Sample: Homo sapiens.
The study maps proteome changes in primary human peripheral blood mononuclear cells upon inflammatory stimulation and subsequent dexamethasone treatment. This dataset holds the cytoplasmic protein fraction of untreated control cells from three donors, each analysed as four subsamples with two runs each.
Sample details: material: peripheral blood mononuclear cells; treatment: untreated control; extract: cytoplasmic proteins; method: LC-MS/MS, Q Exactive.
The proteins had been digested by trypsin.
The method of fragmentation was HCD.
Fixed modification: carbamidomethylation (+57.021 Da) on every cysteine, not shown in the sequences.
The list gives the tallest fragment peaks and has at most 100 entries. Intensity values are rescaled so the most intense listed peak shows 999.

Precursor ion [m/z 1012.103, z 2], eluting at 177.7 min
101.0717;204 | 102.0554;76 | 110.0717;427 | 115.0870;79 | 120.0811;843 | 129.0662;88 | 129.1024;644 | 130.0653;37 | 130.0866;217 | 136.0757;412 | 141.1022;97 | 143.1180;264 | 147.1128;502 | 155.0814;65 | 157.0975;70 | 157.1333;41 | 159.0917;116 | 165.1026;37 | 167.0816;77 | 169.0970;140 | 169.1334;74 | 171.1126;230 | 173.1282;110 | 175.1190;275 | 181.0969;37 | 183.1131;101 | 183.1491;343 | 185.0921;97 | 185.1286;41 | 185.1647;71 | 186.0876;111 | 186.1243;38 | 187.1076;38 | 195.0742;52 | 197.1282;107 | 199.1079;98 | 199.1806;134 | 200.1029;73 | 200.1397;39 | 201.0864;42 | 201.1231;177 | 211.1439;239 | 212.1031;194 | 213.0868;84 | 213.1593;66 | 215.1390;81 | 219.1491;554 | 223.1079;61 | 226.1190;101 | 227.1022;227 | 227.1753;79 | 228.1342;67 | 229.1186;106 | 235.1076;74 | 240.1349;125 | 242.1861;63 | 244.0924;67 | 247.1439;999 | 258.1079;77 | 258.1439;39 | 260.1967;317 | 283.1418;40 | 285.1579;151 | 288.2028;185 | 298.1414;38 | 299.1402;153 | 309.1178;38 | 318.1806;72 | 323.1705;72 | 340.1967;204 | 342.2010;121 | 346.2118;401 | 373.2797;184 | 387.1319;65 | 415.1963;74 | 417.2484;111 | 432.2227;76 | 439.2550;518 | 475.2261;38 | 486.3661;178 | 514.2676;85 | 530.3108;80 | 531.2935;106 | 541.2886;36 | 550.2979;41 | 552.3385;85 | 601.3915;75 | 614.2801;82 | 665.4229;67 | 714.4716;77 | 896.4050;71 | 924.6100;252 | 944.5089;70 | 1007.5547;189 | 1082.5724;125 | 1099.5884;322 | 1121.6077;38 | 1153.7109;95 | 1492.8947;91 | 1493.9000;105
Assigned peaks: imm(Q) at 101.07 | imm(F) at 120.08 | y1-H2O at 129.10 | y1-NH3 at 130.09 | y1 at 147.11 | a2 at 219.15 | y2-H2O at 242.19 | b2 at 247.14 | y2 at 260.20 | int. ANP at 283.14 | int. VAN at 285.16 | int. FVA at 318.18 | int. PNK at 340.20 | int. ILD at 342.20 | b3 at 346.21 | y3 at 373.28 | b4 at 417.25 | int. FVAN at 432.22 | int. PILD at 439.26 | y4 at 486.37 | b5-NH3 at 514.27 | b5 at 531.29 | b10-H2O++ at 541.29 | b10++ at 550.30 | int. PILDI at 552.34 | y5 at 601.39 | int. PILDIL at 665.42 | y6 at 714.47 | y8 at 924.61 | b10-NH3 at 1082.57 | b10 at 1099.59 | y10 at 1153.71 | y13 at 1492.89 | y13 13C at 1493.90
What it could be:
1. VFVANPNKTQPILDILLK (near certain, 99%)
Modifications: none
Calculated mass: 2022.1877 Da
Cleavages seen: 12 of 17
Protein match: Calcium-binding protein 39 (CAB39, Q9Y376)